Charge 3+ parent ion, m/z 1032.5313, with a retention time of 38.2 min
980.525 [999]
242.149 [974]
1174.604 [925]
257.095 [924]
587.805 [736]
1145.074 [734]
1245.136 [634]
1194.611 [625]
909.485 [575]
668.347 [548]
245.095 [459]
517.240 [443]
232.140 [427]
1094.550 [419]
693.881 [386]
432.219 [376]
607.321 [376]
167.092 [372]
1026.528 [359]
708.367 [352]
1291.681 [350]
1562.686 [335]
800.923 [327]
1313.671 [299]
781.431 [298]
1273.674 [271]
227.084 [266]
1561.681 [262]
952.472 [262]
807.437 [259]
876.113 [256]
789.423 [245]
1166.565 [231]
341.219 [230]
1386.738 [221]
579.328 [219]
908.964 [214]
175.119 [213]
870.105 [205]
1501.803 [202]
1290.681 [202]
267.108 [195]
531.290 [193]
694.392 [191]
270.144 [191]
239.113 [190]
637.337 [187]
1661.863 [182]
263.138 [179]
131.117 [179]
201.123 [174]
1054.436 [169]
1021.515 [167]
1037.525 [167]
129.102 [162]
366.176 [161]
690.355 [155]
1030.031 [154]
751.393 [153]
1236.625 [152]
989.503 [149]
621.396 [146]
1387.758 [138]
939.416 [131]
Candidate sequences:
1) LQVEHTVTEEITDVDLVH[+57.0215]AQIHVAEGR	90%
Modifications: carbamidomethylation on H18
Calculated monoisotopic mass: 3094.5683 Da
Mass error: +1.2 ppm
Bonds covered: 23 of 26
Species: Homo sapiens
Measured neutral mass: 3094.572 Da
Stretches of unproven order: L1-Q2, T12-D13, A24-E25
Identified fragments: 175.119: y1, 201.123: internal-TV, 232.140: y2, 239.113: internal-HT, 242.149: b2, 267.108: internal-EH, 341.219: b3, 366.176: internal-VEH, 432.219: y4, 531.290: y5, 579.328: a5, 587.805: y10²⁺, 607.321: b5, 637.337: y11²⁺, 668.347: y6, 690.355: b6-H2O, 693.881: y12²⁺, 708.367: b6, 751.393: y13²⁺, 781.431: y7, 789.423: b7-H2O, 800.923: y14²⁺, 807.437: b7, 908.964: y16²⁺, 909.485: y8, 980.525: y9, 1021.515: y18-NH3²⁺, 1026.528: precursor-H2O³⁺, 1030.031: y18²⁺, 1037.525: b9, 1094.550: y19²⁺, 1145.074: y20²⁺, 1166.565: b10, 1174.604: y10, 1194.611: y21²⁺, 1236.625: y22-NH3²⁺, 1245.136: y22²⁺, 1273.674: y11, 1313.671: y23²⁺

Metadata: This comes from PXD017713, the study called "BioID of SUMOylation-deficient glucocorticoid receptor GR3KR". The specimen is from Homo sapiens. Experimental condition: strain: Flp-In 293 T-REx; material: cells; genotype: BirA*-GR3KR SUMOylation-deficient glucocorticoid receptor (K277,293,703R), tetracycline-inducible; treatment: dexamethasone; time: 6 h; extract: Strep-Tactin biotin pull-down. The digest was prepared with trypsin. Instrument: LTQ Orbitrap Elite, HCD.